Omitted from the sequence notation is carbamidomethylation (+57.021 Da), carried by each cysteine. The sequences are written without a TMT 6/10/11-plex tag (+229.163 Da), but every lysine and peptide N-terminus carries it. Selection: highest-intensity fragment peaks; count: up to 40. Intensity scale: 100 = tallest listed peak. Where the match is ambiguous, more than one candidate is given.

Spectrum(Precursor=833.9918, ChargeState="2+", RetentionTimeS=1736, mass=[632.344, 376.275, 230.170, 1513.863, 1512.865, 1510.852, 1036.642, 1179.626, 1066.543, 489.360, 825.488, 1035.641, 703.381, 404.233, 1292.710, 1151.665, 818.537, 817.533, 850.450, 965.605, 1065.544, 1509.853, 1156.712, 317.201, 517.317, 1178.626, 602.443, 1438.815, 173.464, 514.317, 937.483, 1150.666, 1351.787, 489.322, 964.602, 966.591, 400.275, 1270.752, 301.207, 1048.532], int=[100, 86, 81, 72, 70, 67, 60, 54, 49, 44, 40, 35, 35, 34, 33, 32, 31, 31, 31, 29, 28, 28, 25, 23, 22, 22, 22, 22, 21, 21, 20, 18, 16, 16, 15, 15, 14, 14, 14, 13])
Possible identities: {"SSIDAFSQIIK": "high, 99%"}
Formula: C70[13C]8H129N15[15N]2O22; Calculated monoisotopic mass: 1665.9707 Da; Share of listed intensity explained: 49%; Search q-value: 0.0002; Observed mass: 1665.969 Da
Fragment assignments: 230.170: tag ion, 317.201: b1, 376.275: y1, 404.233: b2, 489.322: a3, 489.360: y2, 517.317: b3, 602.443: y3, 632.344: b4, 703.381: b5, 817.533: y5, 818.537: y5 isotope, 850.450: b6, 937.483: b7, 964.602: y6, 1035.641: y7, 1065.544: b8, 1150.666: y8, 1178.626: b9

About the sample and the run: Taxon: Thermochaetoides thermophila. Experimental condition: strain: CGMCC 3.17990; material: mycelium; medium: CCM medium; time: 3 days growth; temperature: 30, 50 and 55 °C mixed in one TMT set; fraction: 15. Protein cleavage by trypsin. Instrument: Q Exactive Plus; fragmentation: HCD.